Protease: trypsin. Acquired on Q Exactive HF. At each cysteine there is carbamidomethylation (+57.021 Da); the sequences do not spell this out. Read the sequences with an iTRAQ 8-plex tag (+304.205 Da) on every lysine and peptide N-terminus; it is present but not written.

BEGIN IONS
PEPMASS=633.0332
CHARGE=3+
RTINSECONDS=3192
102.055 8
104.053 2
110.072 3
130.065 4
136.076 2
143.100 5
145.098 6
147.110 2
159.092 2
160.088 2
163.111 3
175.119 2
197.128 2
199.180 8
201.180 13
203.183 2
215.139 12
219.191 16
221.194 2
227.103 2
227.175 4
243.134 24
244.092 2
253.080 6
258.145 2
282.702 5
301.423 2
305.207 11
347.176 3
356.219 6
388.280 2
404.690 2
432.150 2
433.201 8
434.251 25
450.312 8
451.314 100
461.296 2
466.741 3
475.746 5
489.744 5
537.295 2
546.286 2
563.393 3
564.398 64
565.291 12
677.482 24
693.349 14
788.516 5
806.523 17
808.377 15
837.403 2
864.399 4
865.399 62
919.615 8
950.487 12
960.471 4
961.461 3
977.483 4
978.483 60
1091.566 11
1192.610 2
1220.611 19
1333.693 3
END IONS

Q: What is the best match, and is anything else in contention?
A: EMQDGILELIK
Confidence: near certain, 99%

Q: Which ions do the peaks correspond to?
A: 102.055 (imm(E)), 104.053 (imm(M)), 199.180 (internal IL-CO), 215.139 (internal LE-CO), 227.175 (internal IL), 243.134 (internal LE), 244.092 (internal QD), 282.702 (y2 2+), 432.150 (internal MQDG), 434.251 (b1), 451.314 (y1), 537.295 (a2), 564.398 (y2), 565.291 (b2), 677.482 (y3), 693.349 (b3), 788.516 (y4-H2O), 806.523 (y4), 808.377 (b4), 837.403 (a5), 865.399 (b5), 919.615 (y5), 950.487 (a6), 960.471 (b6-H2O), 961.461 (b6-NH3), 978.483 (b6), 1091.566 (b7), 1192.610 (a8), 1220.611 (b8), 1333.693 (b9)

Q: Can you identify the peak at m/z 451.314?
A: That peak, m/z 451.314, is y1: the last residue (K), charge 1+.

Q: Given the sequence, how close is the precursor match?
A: The error is -3.9 ppm, given a calculated m/z of 633.0357.

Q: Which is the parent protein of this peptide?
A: Arginine kinase Lit v 2 (B0FRF9), residues 341 to 351; it is shared, with other genes numbering 2.